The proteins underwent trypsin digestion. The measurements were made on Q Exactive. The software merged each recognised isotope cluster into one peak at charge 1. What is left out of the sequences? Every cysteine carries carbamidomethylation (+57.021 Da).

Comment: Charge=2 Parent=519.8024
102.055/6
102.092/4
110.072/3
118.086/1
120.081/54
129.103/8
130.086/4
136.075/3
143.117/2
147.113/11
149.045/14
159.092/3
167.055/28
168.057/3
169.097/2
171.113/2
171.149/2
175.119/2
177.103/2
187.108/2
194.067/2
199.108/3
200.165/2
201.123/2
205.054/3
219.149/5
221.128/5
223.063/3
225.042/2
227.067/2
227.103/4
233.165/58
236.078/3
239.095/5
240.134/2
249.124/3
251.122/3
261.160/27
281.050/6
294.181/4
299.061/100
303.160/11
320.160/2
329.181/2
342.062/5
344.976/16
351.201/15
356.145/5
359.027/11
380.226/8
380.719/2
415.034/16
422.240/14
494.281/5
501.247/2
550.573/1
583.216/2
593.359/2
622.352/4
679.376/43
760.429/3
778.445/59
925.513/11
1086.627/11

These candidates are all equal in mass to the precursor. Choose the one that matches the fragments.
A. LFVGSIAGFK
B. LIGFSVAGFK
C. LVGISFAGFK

Answer A: LFVGSIAGFK.

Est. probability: 99%
Explained peaks: y8 (778.445), a2 (233.165), F immonium (120.081), y7 (679.376), b2 (261.160), y3 (351.201), y4 (422.240), y9 (925.513), y1 (147.113), y1-H2O (129.103), y6 (622.352), y2 (294.181), y1-NH3 (130.086), y8-H2O (760.429), int SI (201.123), int GSIA (329.181), y8-H2O++ (380.719)